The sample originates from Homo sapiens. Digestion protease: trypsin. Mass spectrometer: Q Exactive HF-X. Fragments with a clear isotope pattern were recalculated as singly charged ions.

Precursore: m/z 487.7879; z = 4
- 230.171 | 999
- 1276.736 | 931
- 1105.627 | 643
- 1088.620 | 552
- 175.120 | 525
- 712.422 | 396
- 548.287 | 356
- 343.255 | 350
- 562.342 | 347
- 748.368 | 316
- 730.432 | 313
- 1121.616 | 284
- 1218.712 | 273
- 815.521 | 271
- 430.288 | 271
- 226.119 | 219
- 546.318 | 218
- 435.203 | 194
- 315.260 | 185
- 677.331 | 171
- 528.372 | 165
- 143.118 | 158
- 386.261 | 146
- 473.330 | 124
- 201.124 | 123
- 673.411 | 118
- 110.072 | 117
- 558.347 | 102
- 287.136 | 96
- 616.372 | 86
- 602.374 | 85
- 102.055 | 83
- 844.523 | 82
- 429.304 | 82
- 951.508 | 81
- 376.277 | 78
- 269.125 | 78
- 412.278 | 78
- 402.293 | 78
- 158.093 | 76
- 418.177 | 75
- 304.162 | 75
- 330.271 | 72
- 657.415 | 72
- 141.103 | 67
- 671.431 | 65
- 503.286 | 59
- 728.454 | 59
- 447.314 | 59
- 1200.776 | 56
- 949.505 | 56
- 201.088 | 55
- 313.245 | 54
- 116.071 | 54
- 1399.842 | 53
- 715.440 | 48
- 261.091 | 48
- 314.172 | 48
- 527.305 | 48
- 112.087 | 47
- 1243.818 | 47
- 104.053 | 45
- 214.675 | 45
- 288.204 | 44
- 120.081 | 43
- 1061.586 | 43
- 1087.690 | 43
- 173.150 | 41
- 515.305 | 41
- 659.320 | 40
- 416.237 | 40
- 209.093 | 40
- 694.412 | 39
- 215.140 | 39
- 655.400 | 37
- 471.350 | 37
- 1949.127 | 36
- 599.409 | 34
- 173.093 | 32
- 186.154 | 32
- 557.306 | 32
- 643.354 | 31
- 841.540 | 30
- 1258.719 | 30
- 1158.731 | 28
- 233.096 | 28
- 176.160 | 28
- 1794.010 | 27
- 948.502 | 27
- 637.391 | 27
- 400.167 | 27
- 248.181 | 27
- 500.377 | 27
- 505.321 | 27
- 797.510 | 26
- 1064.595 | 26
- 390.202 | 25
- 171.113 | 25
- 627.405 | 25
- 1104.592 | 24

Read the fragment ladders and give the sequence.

From precursor m/z 487.7879 and charge 4+, the neutral mass comes to 1947.122 Da.

The y-ion series, read from the C-terminus, with a start of 19.018 (water plus a proton):
y1 175.120: +156.102 = R
y2 304.162: +129.042 = E
y3 435.203: +131.041 = M
y4 548.287: +113.084 = L/I
y5 677.331: +129.044 = E
y6 748.368: +71.037 = A
y7 1105.627: +357.259 = K(+229.16)
y8 1218.712: +113.085 = L/I
Last y ion to whole peptide (MH+): 729.42 = a gap, not read here

Here is the b series, read from the N-terminus and starting from a proton (1.007):
b2 201.124: +200.117 = a gap, perhaps L/I + S, or T + V
b4 673.411: +472.287 = a gap, perhaps D + K(+229.16)
b5 730.432: +57.021 = G
b7 1200.776: +470.344 = a gap, perhaps K(+229.16) + L/I

So far the sequence reads {200.117}{472.287}GLK(tmt)AELMER, with masses in place of the unread parts. Each L may be isoleucine.

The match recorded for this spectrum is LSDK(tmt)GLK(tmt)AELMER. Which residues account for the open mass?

Gap 200.117 -> LS (200.116)
Gap 472.287 -> DK(tmt) (472.285)
Its calculated mass is 1947.123 Da, and the precursor gives 1947.122.

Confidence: firm, 99%
Peak labels:
imm E: 102.055
imm M: 104.053
imm R-NH3: 112.087
y1-NH3: 158.093
y1: 175.120
b2: 201.124
intact tag: 230.171
y2-NH3: 287.136
y2: 304.162
internal-AEL: 314.172
y3-NH3: 418.177
y3: 435.203
b10(3+): 505.321
internal-K(tmt)GL: 528.372
y4: 548.287
internal-K(tmt)AE: 558.347
internal-GLK(tmt)A: 599.409
b8-H2O(2+): 627.405
b4-H2O: 655.400
y5-H2O: 659.320
internal-LK(tmt)AE: 671.431
b4: 673.411
y5: 677.331
b5-H2O: 712.422
b5: 730.432
y6: 748.368
y7: 1105.627
b7: 1200.776
y8: 1218.712